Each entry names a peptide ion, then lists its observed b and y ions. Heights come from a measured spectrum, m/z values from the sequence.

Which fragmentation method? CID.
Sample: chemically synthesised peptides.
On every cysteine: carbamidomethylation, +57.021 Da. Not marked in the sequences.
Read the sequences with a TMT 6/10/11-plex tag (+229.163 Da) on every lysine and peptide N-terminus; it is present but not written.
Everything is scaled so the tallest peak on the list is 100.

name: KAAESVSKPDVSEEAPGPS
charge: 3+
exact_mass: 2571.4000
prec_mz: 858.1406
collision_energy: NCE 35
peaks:
productMz: 357.177 | I: 9 | ann: y4
productMz: 428.214 | I: 1 | ann: y5
productMz: 744.971 | I: 10 | ann: b8^2
productMz: 900.545 | I: 2 | ann: b11^2
productMz: 944.061 | I: 2 | ann: b12^2
productMz: 1008.583 | I: 4 | ann: b13^2
productMz: 1073.104 | I: 17 | ann: b14^2
productMz: 1084.479 | I: 2 | ann: y11
productMz: 1108.623 | I: 100 | ann: b15^2
productMz: 1185.660 | I: 7 | ann: b17^2

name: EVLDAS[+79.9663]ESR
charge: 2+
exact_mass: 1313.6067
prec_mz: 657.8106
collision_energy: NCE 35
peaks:
productMz: 262.151 | I: 27 | ann: y2
productMz: 359.213 | I: 6 | ann: b1
productMz: 391.194 | I: 9 | ann: y3
productMz: 458.281 | I: 7 | ann: b2
productMz: 558.192 | I: 2 | ann: y4
productMz: 571.365 | I: 7 | ann: b3
productMz: 629.229 | I: 26 | ann: y5
productMz: 686.392 | I: 100 | ann: b4
productMz: 744.256 | I: 3 | ann: y6
productMz: 757.429 | I: 5 | ann: b5
productMz: 857.340 | I: 3 | ann: y7
productMz: 956.408 | I: 20 | ann: y8
productMz: 1053.470 | I: 3 | ann: b7
productMz: 1140.502 | I: 1 | ann: b8

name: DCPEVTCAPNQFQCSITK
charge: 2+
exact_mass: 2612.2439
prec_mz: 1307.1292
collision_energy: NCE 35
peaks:
productMz: 376.276 | I: 3 | ann: y1
productMz: 477.323 | I: 18 | ann: y2
productMz: 505.228 | I: 12 | ann: b2
productMz: 590.407 | I: 5 | ann: y3
productMz: 602.281 | I: 3 | ann: b3
productMz: 677.440 | I: 9 | ann: y4
productMz: 731.323 | I: 42 | ann: b4
productMz: 830.392 | I: 33 | ann: b5
productMz: 837.470 | I: 14 | ann: y5
productMz: 931.439 | I: 16 | ann: b6
productMz: 965.529 | I: 15 | ann: y6
productMz: 1055.019 | I: 2 | ann: y16^2
productMz: 1091.470 | I: 34 | ann: b7
productMz: 1112.597 | I: 19 | ann: y7
productMz: 1135.034 | I: 7 | ann: y17^2
productMz: 1162.507 | I: 62 | ann: b8
productMz: 1240.656 | I: 9 | ann: y8
productMz: 1259.560 | I: 4 | ann: b9
productMz: 1354.699 | I: 5 | ann: y9
productMz: 1373.603 | I: 10 | ann: b10
productMz: 1451.751 | I: 100 | ann: y10
productMz: 1501.661 | I: 14 | ann: b11
productMz: 1522.789 | I: 28 | ann: y11
productMz: 1648.730 | I: 8 | ann: b12
productMz: 1682.819 | I: 24 | ann: y12
productMz: 1776.788 | I: 9 | ann: b13
productMz: 1783.867 | I: 40 | ann: y13
productMz: 1882.935 | I: 10 | ann: y14
productMz: 1936.819 | I: 3 | ann: b14

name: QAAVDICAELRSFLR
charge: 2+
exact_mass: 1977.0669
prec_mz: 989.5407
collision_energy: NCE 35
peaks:
productMz: 358.229 | I: 11 | ann: b1
productMz: 429.266 | I: 14 | ann: b2
productMz: 435.271 | I: 2 | ann: y3
productMz: 460.769 | I: 1 | ann: y7^2
productMz: 500.303 | I: 18 | ann: b3
productMz: 522.303 | I: 7 | ann: y4
productMz: 576.303 | I: 1 | ann: y9^2
productMz: 599.371 | I: 15 | ann: b4
productMz: 632.845 | I: 20 | ann: y10^2
productMz: 678.405 | I: 1 | ann: y5
productMz: 690.359 | I: 3 | ann: y11^2
productMz: 714.398 | I: 100 | ann: b5
productMz: 728.893 | I: 5 | ann: b11^2
productMz: 739.893 | I: 2 | ann: y12^2
productMz: 772.409 | I: 4 | ann: b12^2
productMz: 775.411 | I: 5 | ann: y13^2
productMz: 791.489 | I: 16 | ann: y6
productMz: 810.930 | I: 6 | ann: y14^2
productMz: 827.482 | I: 10 | ann: b6
productMz: 845.943 | I: 8 | ann: b13^2
productMz: 902.485 | I: 22 | ann: b14^2
productMz: 920.531 | I: 3 | ann: y7
productMz: 1058.550 | I: 5 | ann: b8
productMz: 1151.599 | I: 3 | ann: y9
productMz: 1187.593 | I: 20 | ann: b9
productMz: 1264.683 | I: 54 | ann: y10
productMz: 1300.677 | I: 4 | ann: b10
productMz: 1379.710 | I: 4 | ann: y11
productMz: 1456.778 | I: 4 | ann: b11
productMz: 1543.810 | I: 1 | ann: b12
productMz: 1549.816 | I: 1 | ann: y13
productMz: 1620.853 | I: 2 | ann: y14
productMz: 1690.878 | I: 1 | ann: b13
productMz: 1803.963 | I: 8 | ann: b14